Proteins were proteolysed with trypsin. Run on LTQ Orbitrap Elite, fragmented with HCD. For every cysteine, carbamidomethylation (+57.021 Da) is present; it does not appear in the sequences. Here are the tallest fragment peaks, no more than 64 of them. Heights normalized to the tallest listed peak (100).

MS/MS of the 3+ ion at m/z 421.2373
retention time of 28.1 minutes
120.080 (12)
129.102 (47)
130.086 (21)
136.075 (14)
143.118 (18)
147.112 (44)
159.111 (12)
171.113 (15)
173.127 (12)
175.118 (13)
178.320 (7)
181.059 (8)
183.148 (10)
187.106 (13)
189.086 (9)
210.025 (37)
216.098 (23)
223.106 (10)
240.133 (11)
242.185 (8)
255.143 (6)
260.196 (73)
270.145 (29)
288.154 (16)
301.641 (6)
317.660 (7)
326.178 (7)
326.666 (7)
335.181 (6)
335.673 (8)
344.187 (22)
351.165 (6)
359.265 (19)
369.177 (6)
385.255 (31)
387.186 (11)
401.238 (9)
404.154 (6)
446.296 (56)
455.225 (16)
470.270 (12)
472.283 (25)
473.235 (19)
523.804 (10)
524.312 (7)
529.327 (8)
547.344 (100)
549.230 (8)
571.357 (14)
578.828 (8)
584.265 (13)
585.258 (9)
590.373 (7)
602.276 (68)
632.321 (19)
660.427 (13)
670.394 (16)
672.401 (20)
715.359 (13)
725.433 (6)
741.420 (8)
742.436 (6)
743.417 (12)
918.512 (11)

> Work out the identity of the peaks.
y1-H2O 129.10
y1-NH3 130.09
y1 147.11
internal SV-CO 159.11
internal SV 187.11
internal TS 189.09
b2 216.10
y2-H2O 242.19
y2 260.20
internal TSV-H2O 270.15
internal TSV 288.15
b5++ 301.64
b3-H2O 326.18
y3 359.27
internal KEE-H2O 369.18
internal KEE 387.19
internal ITSV 401.24
y4 446.30
b4-H2O 455.23
b4 473.24
y9++ 523.80
y5 547.34
y10-H2O++ 578.83
b5-H2O 584.27
b5 602.28
y6 660.43
b6 715.36
y8 918.51

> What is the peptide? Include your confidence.
SQKEEITSVLK
How sure: secure, 99%
Next best: n/a